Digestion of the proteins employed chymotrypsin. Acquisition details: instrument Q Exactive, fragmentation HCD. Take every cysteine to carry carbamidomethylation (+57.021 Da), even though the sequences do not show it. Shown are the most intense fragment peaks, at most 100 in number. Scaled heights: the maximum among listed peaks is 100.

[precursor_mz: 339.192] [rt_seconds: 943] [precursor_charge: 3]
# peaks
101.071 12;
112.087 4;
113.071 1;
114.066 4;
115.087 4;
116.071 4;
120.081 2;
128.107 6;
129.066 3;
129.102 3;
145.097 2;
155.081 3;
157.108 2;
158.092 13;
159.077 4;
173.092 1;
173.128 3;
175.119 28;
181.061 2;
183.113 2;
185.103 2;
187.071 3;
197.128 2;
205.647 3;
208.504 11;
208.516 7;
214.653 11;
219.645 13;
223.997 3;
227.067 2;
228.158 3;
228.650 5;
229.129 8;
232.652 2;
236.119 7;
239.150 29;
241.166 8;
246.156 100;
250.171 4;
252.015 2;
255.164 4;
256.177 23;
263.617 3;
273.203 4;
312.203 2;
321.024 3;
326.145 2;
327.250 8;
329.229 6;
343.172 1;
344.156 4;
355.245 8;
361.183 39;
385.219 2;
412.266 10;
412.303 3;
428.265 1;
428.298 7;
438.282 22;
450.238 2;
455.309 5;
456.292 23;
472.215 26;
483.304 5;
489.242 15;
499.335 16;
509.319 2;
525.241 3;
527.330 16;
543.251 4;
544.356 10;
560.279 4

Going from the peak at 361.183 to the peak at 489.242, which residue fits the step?
The difference is 128.059, which corresponds to glutamine (Q), residue mass 128.059.

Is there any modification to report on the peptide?
Modifications to report: none.

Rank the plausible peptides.
VRVTAQDAR (prob. 99%)

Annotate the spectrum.
immonium Q 101.071
immonium R-NH3 112.087
b2-NH3^2 120.081
internal TA-CO 145.097
internal TA-H2O 155.081
y1-H2O 157.108
y1-NH3 158.092
internal DA-CO 159.077
internal TA 173.092
y1 175.119
internal DA 187.071
b4-H2O^2 219.645
b4^2 228.650
y2-NH3 229.129
y4-H2O^2 236.119
b2-NH3 239.150
y2 246.156
b5-H2O^2 255.164
b2 256.177
a3 327.250
y3-H2O 343.172
y3-NH3 344.156
b3 355.245
y3 361.183
a4 428.298
b4-H2O 438.282
y8-NH3^2 450.238
b4 456.292
y4-NH3 472.215
y4 489.242
a5 499.335
b5-H2O 509.319
b5 527.330
y5-NH3 543.251
y5 560.279

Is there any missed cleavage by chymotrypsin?
Missed sites: 0.

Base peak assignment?
m/z 246.156 = y2; the last 2 residues (AR), charge 1+.